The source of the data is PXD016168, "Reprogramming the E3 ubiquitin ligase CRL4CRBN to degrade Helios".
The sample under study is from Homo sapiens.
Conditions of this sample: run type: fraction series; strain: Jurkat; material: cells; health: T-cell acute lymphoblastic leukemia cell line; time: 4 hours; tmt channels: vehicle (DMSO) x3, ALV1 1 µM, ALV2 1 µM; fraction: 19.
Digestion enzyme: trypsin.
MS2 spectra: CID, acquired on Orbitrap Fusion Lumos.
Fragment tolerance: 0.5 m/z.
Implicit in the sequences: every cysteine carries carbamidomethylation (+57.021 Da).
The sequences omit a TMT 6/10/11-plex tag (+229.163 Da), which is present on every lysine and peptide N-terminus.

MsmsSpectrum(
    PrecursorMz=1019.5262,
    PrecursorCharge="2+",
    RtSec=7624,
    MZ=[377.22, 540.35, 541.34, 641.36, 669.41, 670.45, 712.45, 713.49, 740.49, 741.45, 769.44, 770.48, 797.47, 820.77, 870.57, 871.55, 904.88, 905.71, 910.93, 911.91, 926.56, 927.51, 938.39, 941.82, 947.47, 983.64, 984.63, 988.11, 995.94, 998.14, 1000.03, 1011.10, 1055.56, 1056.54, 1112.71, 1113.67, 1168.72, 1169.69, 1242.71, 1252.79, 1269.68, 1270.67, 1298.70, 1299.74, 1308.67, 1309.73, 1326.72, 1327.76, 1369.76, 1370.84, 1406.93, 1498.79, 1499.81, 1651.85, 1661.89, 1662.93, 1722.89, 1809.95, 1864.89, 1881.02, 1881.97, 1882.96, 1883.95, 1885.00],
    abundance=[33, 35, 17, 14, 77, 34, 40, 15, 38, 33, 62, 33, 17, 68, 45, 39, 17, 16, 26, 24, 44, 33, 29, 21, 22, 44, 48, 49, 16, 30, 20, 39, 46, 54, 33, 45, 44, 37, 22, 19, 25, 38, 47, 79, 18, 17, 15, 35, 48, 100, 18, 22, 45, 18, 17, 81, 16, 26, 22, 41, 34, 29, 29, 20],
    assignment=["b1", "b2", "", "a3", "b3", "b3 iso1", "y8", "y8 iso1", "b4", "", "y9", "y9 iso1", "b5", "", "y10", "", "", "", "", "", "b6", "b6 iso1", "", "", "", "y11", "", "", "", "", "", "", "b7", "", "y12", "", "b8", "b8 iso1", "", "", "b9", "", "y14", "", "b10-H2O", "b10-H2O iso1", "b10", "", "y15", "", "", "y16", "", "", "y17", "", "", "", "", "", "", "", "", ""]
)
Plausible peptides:
1. FYEAGEELTGPGAVAAAR (confidence 99%)
PTMs: only the fixed ones
Elemental formula: C88[13C]4H141N22[15N]O29
Calculated monoisotopic mass: 2037.0370 Da
Precursor error: +0.4 ppm
Bonds covered: 10 of 17
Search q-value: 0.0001
Protein match: Probable fibrosin-1 (FBRS, Q9HAH7)
Location: 377-394
Species: Homo sapiens
Observed mass: 2037.038 Da
Residues whose order the peaks leave open: P11-R18